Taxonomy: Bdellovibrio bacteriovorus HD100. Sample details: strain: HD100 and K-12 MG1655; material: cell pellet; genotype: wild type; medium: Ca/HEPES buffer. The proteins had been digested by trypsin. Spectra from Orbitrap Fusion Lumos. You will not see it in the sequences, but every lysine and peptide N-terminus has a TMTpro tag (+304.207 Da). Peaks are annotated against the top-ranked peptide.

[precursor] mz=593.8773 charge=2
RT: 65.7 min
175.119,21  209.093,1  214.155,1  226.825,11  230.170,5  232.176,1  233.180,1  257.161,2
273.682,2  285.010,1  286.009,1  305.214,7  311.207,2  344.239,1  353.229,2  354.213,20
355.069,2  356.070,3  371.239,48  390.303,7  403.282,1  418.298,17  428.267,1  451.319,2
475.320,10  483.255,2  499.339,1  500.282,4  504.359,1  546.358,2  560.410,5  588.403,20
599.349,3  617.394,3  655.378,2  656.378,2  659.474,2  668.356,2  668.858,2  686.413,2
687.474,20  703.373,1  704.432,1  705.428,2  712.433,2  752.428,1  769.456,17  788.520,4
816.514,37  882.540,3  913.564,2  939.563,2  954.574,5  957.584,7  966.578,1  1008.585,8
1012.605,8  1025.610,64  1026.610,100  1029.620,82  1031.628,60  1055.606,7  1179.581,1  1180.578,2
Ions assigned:
175.119 → y1 +R
371.239 → y3 +PV
500.282 → y4 +E
599.349 → y5 +V
712.433 → y6 +L
769.456 → y7 +G
418.298 → b1 +L
475.320 → b2 +G
588.403 → b3 +L
687.474 → b4 +V
816.514 → b5 +E
913.564 → b6 +P
257.161 → y2-NH3
353.229 → y3-H2O
354.213 → y3-NH3
483.255 → y4-NH3
752.428 → y7-NH3
390.303 → a1
560.410 → a3
659.474 → a4
788.520 → a5
305.214 → tag ion
Putative IDs:
1) LGLVEPVR (prob. 0.99)
Monoisotopic mass: 1185.7406 Da | Precursor error: -0.5 ppm | Share of listed intensity explained: 38% | Backbone bonds with an ion: 7 of 7 | Source protein: GMP synthase [glutamine-hydrolyzing] (guaA, Q6MLD2) | Observed mass: 1185.740 Da